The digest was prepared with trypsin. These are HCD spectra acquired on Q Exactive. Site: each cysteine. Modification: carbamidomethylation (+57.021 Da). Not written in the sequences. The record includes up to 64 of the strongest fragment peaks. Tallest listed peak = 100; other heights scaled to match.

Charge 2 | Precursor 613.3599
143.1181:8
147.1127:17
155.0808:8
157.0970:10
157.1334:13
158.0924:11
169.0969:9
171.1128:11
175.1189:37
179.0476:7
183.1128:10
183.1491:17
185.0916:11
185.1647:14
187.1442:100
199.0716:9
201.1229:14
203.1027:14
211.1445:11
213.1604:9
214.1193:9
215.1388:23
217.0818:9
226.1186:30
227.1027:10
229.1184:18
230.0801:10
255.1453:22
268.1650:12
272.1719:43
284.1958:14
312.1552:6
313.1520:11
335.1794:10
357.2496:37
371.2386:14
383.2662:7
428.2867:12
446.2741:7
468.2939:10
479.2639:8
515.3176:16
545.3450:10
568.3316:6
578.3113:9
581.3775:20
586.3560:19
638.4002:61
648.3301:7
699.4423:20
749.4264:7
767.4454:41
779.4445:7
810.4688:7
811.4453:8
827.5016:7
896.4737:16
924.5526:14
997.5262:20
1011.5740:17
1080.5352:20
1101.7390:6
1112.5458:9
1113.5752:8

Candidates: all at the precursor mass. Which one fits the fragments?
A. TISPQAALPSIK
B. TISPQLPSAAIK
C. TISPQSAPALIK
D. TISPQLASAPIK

D, that is, TISPQLASAPIK. b and y ion matches: 6 for A, 7 for B, 6 for C and 10 for D.

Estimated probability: 99%
Assignments:
147.11 → y1
357.25 → y3
428.29 → y4
515.32 → y5
586.36 → y6
699.44 → y7
827.50 → y8
924.55 → y9
1011.57 → y10
215.14 → b2
810.47 → y8-NH3
187.14 → a2
313.15 → int. SPQ